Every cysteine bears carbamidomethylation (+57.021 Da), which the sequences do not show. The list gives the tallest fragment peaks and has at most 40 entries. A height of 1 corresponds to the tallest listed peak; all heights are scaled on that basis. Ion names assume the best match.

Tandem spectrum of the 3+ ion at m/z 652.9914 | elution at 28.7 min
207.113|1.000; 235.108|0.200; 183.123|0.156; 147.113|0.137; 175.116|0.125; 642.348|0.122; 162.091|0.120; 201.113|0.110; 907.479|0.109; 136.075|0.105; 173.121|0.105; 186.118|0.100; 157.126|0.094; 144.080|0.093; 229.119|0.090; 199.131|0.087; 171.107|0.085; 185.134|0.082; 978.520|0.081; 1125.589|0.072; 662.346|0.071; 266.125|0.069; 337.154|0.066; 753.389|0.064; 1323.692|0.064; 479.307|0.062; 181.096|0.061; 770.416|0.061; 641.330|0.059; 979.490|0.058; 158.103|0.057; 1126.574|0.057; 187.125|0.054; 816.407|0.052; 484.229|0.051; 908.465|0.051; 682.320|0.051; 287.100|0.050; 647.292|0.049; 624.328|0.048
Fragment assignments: {"y1 +K": 147.113, "y4 +FGK": 479.307, "y6 +QY": 770.416, "y7 +H": 907.479, "y8 +A": 978.520, "y9 +F": 1125.589, "y11 +PT": 1323.692, "y11^2+": 662.346, "b2 +SF": 235.108, "y3-NH3^2+": 158.103, "y6-NH3": 753.389, "a2": 207.113, "LD internal": 229.119, "HQ internal": 266.125, "DGN internal": 287.100, "FAHQ internal": 484.229, "imm Y": 136.075}
Shortlist:
- SFLDGNPTFAHQYFGKK (99%)
Mods: none
Monoisotopic mass: 1955.9530 Da
Share of listed intensity explained: 55%
Bond coverage: 8 of 16
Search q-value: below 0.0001
Protein: Rod cGMP-specific 3',5'-cyclic phosphodiesterase subunit beta (Pde6b, P23440)
Protein positions: 10-26
Species: Mus musculus

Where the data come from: Taxon: Mus musculus. Sample details: strain: C57BL/6J; material: retina; extract: global proteome (no glycan enrichment). The proteins underwent trypsin digestion. Data were collected on LTQ Orbitrap Velos.